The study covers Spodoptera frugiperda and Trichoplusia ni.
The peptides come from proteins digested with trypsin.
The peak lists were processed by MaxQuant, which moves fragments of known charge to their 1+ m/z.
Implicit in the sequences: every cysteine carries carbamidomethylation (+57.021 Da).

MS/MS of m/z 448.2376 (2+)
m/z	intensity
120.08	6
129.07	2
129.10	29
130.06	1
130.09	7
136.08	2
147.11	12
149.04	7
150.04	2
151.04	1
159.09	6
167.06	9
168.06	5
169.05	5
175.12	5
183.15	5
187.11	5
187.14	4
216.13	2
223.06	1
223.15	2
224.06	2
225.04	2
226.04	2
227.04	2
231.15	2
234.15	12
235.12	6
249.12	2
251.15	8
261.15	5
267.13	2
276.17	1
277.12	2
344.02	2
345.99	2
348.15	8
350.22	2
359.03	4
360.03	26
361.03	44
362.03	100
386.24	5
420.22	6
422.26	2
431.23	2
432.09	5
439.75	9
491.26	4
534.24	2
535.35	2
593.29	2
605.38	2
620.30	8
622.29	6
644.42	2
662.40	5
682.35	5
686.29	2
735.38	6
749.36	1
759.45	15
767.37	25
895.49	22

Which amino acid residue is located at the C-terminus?
Lysine, symbol K.

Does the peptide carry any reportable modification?
The answer is no.

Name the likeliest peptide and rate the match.
1) KFEAWSK, 0.99

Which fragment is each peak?
147.11: y1
234.15: y2
420.22: y3
491.26: y4
620.30: y5
767.37: y6
276.17: b2
749.36: b6
129.10: y1-H2O
130.09: y1-NH3
216.13: y2-H2O
120.08: immonium F
159.09: immonium W

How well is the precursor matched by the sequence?
Theory gives m/z 448.2373; the error is then +0.8 ppm.

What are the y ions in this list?
y1, y2, y3, y4, y5 and y6.

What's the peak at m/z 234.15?
m/z 234.15 is identified as y2, representing the last 2 residues (SK), charge 1+.